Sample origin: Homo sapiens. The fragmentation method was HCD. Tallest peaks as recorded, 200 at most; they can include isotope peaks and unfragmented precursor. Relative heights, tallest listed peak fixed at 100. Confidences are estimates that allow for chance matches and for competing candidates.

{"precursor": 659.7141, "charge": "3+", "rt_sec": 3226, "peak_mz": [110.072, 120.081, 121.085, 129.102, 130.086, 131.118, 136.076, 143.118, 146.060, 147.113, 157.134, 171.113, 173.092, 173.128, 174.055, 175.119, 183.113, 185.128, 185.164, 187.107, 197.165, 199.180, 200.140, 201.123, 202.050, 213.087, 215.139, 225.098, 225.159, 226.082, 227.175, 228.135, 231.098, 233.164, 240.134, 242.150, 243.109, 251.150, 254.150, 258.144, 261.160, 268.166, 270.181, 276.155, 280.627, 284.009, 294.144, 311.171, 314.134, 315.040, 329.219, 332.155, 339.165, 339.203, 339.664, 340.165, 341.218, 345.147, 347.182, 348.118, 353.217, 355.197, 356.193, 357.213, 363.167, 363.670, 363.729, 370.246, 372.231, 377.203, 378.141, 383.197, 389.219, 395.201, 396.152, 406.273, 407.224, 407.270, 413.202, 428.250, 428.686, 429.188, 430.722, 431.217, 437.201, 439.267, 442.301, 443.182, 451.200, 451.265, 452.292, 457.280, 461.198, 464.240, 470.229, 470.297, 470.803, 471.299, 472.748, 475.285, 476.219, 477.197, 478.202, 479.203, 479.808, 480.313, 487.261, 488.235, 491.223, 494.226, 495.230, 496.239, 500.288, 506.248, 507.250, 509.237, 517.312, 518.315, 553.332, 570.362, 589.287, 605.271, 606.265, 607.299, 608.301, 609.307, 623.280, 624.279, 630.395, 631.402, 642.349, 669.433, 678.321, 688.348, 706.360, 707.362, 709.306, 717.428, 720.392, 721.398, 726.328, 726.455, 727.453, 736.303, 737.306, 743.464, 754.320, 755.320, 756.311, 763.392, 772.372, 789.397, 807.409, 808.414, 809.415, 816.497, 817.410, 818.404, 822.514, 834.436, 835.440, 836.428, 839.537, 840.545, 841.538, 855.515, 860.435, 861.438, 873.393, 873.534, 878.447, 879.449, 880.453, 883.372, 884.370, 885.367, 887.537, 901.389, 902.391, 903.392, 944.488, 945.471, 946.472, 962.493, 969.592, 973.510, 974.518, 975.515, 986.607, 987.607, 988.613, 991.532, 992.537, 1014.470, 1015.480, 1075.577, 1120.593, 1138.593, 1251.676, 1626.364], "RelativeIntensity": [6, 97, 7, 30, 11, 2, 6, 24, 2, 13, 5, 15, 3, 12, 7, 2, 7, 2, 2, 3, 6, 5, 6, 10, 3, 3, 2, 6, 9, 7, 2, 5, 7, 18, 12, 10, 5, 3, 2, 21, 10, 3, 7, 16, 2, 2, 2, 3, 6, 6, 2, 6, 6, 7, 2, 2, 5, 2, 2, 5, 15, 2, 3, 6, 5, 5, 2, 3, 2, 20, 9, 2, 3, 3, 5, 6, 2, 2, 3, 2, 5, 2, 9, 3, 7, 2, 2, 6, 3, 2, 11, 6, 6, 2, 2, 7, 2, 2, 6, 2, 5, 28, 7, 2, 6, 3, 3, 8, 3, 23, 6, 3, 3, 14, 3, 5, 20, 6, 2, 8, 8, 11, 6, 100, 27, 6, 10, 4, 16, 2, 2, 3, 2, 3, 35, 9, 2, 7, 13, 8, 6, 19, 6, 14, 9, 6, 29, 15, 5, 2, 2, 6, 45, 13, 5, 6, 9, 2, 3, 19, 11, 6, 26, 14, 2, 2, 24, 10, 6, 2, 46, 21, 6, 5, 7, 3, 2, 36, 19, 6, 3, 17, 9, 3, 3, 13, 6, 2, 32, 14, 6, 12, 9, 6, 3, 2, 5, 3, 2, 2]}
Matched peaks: y_1 +K at 147.113 | y_2 +E at 276.155 | y_3 +T at 377.203 | y_4 +E at 506.248 | y_5 +T at 607.299 | y_6 +V at 706.360 | y_7 +T at 807.409 | y_8 +A at 878.447 | y_9 +I at 991.532 | y_10 +F at 1138.593 | y_11 +L at 1251.676 | b_3 +KDI at 357.213 | b_4 +L at 470.297 | b_6 +KQ at 726.455 | b_6 2+ at 363.729 | b_7 +L at 839.537 | b_8 +F at 986.607 | y_1-H2O at 129.102 | y_1-NH3 at 130.086 | y_2-H2O at 258.144 | y_4-H2O at 488.235 | y_5-H2O at 589.287 | y_6-H2O at 688.348 | y_7-H2O at 789.397 | y_7-H2O 2+ at 395.201 | y_8-H2O at 860.435 | y_8-H2O 2+ at 430.722 | y_8-NH3 2+ at 431.217 | y_9-H2O 2+ at 487.261 | y_10-H2O at 1120.593 | b_3-H2O at 339.203 | b_4-H2O at 452.292 | b_7-NH3 at 822.514 | a_3 at 329.219 | a_4 at 442.301 | internal IA-CO at 157.134 | internal AT at 173.092 | internal TV-CO at 173.128 | internal TV-H2O at 183.113 | internal IA at 185.128 | internal IL-CO at 199.180 | internal TV at 201.123 | internal TE-H2O at 213.087 | internal IL at 227.175 | internal TE at 231.098 | internal LF-CO at 233.164 | internal QL at 242.150 | internal LF at 261.160 | internal LKQ at 370.246 | internal QLF at 389.219 | internal KQLF at 517.312 | immonium F at 120.081 | immonium F M+1 at 121.085 | b_4 M+1 at 471.299 | y_4 M+1 at 507.250 | internal KQLF M+1 at 518.315 | y_5 M+1 at 608.301 | y_5 M+2 at 609.307 | y_6 M+1 at 707.362 | b_6 M+1 at 727.453 | y_7 M+1 at 808.414 | y_7 M+2 at 809.415 | b_7 M+1 at 840.545 | y_8-H2O M+1 at 861.438 | y_8 M+1 at 879.449 | y_8 M+2 at 880.453 | b_8 M+1 at 987.607 | b_8 M+2 at 988.613 | y_9 M+1 at 992.537
Candidate sequences:
#1 KDILKQLFIATVTETEK (confidence 0.99)
Modifications: none | Calculated mass: 1976.1194 Da | Intensity explained: 54% | Measured neutral mass: 1976.120 Da | Order not shown by the fragments: K1-I3, K5-Q6